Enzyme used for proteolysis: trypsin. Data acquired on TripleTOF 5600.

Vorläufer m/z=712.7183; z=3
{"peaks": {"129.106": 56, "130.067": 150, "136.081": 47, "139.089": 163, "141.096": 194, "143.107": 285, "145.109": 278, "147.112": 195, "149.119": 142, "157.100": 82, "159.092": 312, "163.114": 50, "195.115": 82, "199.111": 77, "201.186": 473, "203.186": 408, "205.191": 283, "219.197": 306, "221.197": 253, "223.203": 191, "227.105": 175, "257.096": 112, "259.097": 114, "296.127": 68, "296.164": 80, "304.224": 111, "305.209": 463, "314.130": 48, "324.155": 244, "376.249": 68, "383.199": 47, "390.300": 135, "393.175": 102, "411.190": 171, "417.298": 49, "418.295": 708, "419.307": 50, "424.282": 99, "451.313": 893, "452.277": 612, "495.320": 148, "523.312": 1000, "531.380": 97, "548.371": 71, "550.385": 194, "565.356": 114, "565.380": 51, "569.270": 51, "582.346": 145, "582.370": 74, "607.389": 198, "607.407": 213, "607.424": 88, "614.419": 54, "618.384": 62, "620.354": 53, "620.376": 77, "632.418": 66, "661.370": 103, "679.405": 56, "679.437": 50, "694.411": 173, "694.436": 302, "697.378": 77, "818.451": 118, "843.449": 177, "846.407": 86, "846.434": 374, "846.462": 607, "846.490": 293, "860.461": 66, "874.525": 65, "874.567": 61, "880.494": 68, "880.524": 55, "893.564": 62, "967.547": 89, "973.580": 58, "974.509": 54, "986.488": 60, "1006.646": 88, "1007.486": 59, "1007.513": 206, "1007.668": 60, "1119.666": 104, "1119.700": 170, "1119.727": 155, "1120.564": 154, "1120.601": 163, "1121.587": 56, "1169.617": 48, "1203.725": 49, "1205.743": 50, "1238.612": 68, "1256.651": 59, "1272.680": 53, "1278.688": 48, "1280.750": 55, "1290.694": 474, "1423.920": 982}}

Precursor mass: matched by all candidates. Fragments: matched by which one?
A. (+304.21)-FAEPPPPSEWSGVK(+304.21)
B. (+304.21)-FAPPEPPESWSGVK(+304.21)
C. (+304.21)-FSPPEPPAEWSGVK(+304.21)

The peptide is (+304.21)-FAPPEPPESWSGVK(+304.21) (B).

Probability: 99%
Ions assigned: 523.312 -> b2+, 451.313 -> y1+, 452.277 -> b1+, 846.462 -> b5+, 1290.694 -> y9+, 305.209 -> intact tag, 159.092 -> immonium W, 694.436 -> y4+, 324.155 -> internal-PPE, 607.407 -> y3+, 550.385 -> y2+, 495.320 -> a2+, 424.282 -> a1+, 967.547 -> y6+, 620.376 -> b3+, 1238.612 -> b9-H2O+, 1256.651 -> b9+, 880.524 -> y5+, 1272.680 -> y9-H2O+, 1169.617 -> b8+